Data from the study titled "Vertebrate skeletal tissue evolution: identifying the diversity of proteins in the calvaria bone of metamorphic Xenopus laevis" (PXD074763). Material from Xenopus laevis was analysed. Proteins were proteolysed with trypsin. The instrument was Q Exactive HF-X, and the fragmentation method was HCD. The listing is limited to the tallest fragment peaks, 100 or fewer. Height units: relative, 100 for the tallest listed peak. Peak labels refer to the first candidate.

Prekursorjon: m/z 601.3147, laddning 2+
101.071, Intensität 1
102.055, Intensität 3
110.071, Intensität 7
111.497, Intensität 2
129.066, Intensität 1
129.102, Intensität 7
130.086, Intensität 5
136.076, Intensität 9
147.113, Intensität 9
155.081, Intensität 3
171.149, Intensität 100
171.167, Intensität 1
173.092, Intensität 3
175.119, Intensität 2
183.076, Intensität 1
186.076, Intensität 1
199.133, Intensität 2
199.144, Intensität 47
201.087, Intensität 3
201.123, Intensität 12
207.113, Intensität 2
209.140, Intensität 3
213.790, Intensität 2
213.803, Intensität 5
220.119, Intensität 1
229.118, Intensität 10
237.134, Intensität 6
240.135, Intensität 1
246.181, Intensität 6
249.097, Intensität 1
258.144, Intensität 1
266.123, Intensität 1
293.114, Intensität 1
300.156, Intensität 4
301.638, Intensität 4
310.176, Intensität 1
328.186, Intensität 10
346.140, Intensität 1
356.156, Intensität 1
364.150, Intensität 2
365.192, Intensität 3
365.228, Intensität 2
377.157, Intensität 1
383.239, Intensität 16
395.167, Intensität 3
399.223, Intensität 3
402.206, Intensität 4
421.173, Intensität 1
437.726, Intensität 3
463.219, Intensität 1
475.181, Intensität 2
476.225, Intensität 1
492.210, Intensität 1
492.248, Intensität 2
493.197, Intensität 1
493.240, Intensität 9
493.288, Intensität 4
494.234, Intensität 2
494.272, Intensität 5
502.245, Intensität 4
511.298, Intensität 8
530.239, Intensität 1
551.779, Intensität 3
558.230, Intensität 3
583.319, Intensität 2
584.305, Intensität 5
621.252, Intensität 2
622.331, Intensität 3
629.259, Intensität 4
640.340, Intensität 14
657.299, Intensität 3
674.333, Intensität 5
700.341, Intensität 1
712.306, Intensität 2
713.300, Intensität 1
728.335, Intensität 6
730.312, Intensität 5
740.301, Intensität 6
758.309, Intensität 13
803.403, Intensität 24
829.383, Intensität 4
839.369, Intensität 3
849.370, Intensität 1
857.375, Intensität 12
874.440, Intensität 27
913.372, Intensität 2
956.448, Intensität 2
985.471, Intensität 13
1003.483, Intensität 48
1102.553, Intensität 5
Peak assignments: 147.113 is y1 +K, 246.181 is y2 +V, 383.239 is y3 +H, 511.298 is y4 +Q, 640.340 is y5 +E, 803.403 is y6 +Y, 402.206 is y6 2+, 874.440 is y7 +A, 437.726 is y7 2+, 1003.483 is y8 +E, 502.245 is y8 2+, 1102.553 is y9 +V, 551.779 is y9 2+, 199.144 is b2 +VV, 328.186 is b3 +E, 399.223 is b4 +A, 956.448 is b8, 129.102 is y1-H2O, 130.086 is y1-NH3, 365.228 is y3-H2O, 493.288 is y4-H2O, 494.272 is y4-NH3, 622.331 is y5-H2O, 985.471 is y8-H2O, 493.240 is y8-H2O 2+, 310.176 is b3-H2O, 171.149 is a2, 173.092 is internal-EA-CO, 183.076 is internal-EA-H2O, 201.087 is internal-EA, 201.123 is internal-VE-CO, 209.140 is internal-HV-CO, 229.118 is internal-VE, 237.134 is internal-HV, 266.123 is internal-QH, 293.114 is internal-YE, 300.156 is internal-VEA, 346.140 is internal-EAY-H2O, 364.150 is internal-EAY, 365.192 is internal-QHV, 377.157 is internal-EQH-H2O, 395.167 is internal-EQH, 421.173 is internal-YEQ, 463.219 is internal-VEAY, 492.210 is internal-AYEQ, 494.234 is internal-EQHV, 558.230 is internal-YEQH, 101.071 is imm Q, 102.055 is imm E, 110.071 is imm H, 136.076 is imm Y
Candidates, best first: {"VVEAYEQHVK": "confident, 99%"}
PTMs: none
Bonds covered: 9 of 9
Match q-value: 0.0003
Neutral mass: 1200.615 Da